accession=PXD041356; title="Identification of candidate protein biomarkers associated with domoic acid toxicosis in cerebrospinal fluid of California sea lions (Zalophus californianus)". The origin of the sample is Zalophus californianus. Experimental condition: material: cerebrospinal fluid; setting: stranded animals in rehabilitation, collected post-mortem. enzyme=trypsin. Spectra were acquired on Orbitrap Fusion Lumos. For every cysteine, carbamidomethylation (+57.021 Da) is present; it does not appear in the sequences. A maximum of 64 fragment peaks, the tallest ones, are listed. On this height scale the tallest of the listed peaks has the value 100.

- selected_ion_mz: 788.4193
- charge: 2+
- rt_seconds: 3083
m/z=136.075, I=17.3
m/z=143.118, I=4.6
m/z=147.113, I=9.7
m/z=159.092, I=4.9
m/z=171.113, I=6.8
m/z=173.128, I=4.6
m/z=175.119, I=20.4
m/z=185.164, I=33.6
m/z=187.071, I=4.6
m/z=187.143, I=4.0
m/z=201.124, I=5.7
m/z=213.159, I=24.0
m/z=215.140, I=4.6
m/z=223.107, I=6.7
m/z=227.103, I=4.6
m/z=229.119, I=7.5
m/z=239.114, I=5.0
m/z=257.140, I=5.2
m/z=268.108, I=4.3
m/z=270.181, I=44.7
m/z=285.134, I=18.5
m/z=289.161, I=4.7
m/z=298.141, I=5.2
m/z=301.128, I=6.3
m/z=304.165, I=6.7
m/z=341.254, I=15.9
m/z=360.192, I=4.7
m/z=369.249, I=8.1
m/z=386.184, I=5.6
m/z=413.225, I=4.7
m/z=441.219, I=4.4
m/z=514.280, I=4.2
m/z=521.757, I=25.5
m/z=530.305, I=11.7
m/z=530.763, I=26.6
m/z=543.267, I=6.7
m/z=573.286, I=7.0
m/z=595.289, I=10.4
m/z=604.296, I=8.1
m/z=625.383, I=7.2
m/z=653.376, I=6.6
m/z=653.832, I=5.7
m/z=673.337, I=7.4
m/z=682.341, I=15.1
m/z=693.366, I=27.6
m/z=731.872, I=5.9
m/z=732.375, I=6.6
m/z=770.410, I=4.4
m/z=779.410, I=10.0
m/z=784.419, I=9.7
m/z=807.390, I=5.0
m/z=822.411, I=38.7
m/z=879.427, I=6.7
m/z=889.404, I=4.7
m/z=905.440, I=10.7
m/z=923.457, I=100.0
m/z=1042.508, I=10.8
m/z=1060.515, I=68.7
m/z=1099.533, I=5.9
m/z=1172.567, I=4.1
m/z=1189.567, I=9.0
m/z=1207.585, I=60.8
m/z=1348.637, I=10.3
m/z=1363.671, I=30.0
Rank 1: LVGVFHTEYGALNR (99%)
Modified residues: none
Elemental formula: C72H110N20O20
Precursor error: +2.2 ppm
Intensity explained: 81%
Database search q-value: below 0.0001
Species: Zalophus californianus
Neutral mass: 1574.824 Da
Stretches of unproven order: G10-L12
Peak labels:
136.075,imm Y
175.119,y1
185.164,a2
213.159,b2
239.114,HT internal
257.140,FH-CO internal
270.181,b3
285.134,FH internal
289.161,y2
304.165,GVF internal
341.254,a4
369.249,b4
386.184,FHT internal
521.757,y9-H2O++
530.305,y5
530.763,y9++
595.289,y10-H2O++
604.296,y10++
625.383,a6
653.376,b6
653.832,y11++
673.337,y12-H2O++
682.341,y12++
693.366,y6
731.872,y13++
732.375,y13++ 13C
779.410,precursor-H2O++
822.411,y7
905.440,y8-H2O
923.457,y8
1042.508,y9-H2O
1060.515,y9
1189.567,y10-H2O
1207.585,y10
1363.671,y12